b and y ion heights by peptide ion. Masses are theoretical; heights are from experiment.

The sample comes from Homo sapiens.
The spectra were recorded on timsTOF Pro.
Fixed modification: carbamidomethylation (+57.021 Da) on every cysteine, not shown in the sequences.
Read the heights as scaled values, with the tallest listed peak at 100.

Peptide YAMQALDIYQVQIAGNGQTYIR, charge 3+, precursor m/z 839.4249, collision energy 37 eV
235.108|39 [b2]
288.203|42 [y2]
366.148|34 [b3]
426.222|57 [y7^2]
451.266|15 [y3]
490.251|39 [y9^2]
494.207|70 [b4]
546.793|44 [y10^2]
552.314|43 [y4]
565.244|41 [b5]
678.328|69 [b6]
680.373|65 [y5]
724.386|39 [y13^2]
737.394|30 [y6]
793.355|90 [b7]
805.918|59 [y14^2]
851.437|45 [y7]
862.460|28 [y15^2]
906.439|54 [b8]
908.458|39 [y8]
979.496|100 [y9]
1069.502|20 [b9]
1092.580|19 [y10]
1197.561|35 [b10]
1220.638|27 [y11]
1296.629|12 [b11]

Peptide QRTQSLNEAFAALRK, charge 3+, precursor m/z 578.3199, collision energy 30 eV
416.298|73 [y3]
487.335|64 [y4]
558.372|83 [y5]
601.305|100 [b5]
705.441|98 [y6]
714.389|42 [b6]
776.478|60 [y7]
828.432|39 [b7]
957.475|90 [b8]
1019.563|21 [y9]
1028.512|29 [b9]

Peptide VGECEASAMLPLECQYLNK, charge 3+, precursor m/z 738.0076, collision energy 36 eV
261.156|39 [y2]
286.140|10 [b3]
333.184|31 [y5^2]
413.200|24 [y6^2]
446.170|31 [b4]
537.303|34 [y4]
575.213|46 [b5]
582.790|100 [y9^2]
639.332|53 [y10^2]
646.250|67 [b6]
665.362|42 [y5]
733.282|32 [b7]
740.370|34 [y12^2]
804.319|59 [b8]
825.392|19 [y6]
935.360|74 [b9]
954.435|39 [y7]
1048.444|17 [b10]
1067.519|22 [y8]
1164.572|68 [y9]
1258.581|36 [b12]
1277.656|33 [y10]

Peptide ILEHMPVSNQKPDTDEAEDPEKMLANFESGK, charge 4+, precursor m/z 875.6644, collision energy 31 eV
410.723|88 [b7^2]
454.239|100 [b8^2]
493.277|41 [b4]
567.277|38 [y5]
624.317|8 [b5]
675.840|78 [y12^2]
853.414|51 [b15^2]
1075.489|42 [b19^2]
1149.572|32 [b10]
1188.537|51 [b21^2]
1252.584|44 [b22^2]

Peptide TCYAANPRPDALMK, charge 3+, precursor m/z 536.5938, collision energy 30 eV
262.086|50 [b2]
278.153|52 [y2]
391.237|68 [y3]
425.149|48 [b3]
462.274|41 [y4]
464.258|56 [y8^2]
496.186|48 [b4]
516.240|48 [b9^2]
521.279|73 [y9^2]
556.798|76 [y10^2]
577.301|28 [y5]
592.316|37 [y11^2]
673.848|56 [y12^2]
674.354|100 [y6]
753.863|39 [y13^2]
830.455|45 [y7]
927.508|97 [y8]
934.420|43 [b8]
1041.551|42 [y9]
1112.588|34 [y10]
1183.625|25 [y11]

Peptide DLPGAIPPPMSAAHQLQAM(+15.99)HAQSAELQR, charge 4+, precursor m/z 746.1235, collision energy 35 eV
326.171|16 [b3]
383.193|37 [b4]
454.230|43 [b5]
520.268|100 [y9^2]
545.304|63 [y4]
567.314|8 [b6]
703.373|51 [y6]
831.432|40 [y7]
902.469|55 [y8]
1483.736|32 [b15]

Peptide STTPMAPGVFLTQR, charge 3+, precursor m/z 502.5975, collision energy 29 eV
290.135|61 [b3]
404.225|100 [y3]
517.309|55 [y4]
589.265|47 [b6]
664.378|73 [y5]
820.468|19 [y7]
917.520|62 [y8]
988.557|68 [y9]

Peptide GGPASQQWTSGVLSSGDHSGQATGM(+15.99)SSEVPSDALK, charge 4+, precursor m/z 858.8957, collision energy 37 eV
315.676|43 [y6^2]
331.234|95 [y3]
365.211|95 [y7^2]
370.172|73 [b5]
446.261|100 [y4]
473.248|73 [y9^2]
498.231|66 [b6]
533.293|58 [y5]
626.289|37 [b7]
630.346|88 [y6]
669.316|38 [y13^2]
729.414|29 [y7]
812.369|18 [b8]
858.457|50 [y8]
945.489|47 [y9]
1000.448|30 [b10]
1012.956|66 [b21^2]
1032.521|40 [y10]
1038.961|50 [y21^2]
1057.470|44 [b11]
1098.999|68 [b23^2]
1127.510|24 [b24^2]
1139.019|40 [y23^2]
1179.556|78 [y11]
1236.578|15 [y12]

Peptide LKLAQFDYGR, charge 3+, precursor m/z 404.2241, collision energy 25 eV
232.140|100 [y2]
395.204|80 [y3]
510.231|49 [y4]
549.291|12 [y9^2]
554.366|87 [b5]
657.299|76 [y5]
856.395|49 [y7]

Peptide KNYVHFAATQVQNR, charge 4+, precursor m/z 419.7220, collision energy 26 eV
289.162|39 [y2]
321.672|67 [b5^2]
322.677|36 [y5^2]
395.206|53 [b6^2]
406.208|31 [b3]
417.220|86 [y3]
430.724|68 [b7^2]
444.238|100 [y8^2]
466.243|55 [b8^2]
505.277|36 [b4]
516.289|60 [y4]
642.336|51 [b5]
644.347|35 [y5]
789.404|60 [b6]
860.441|50 [b7]
931.478|37 [b8]

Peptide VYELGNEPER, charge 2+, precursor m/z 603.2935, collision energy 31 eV
392.182|43 [b3]
530.257|58 [y4]
644.300|57 [y5]
701.321|35 [y6]
814.405|100 [y7]
943.448|31 [y8]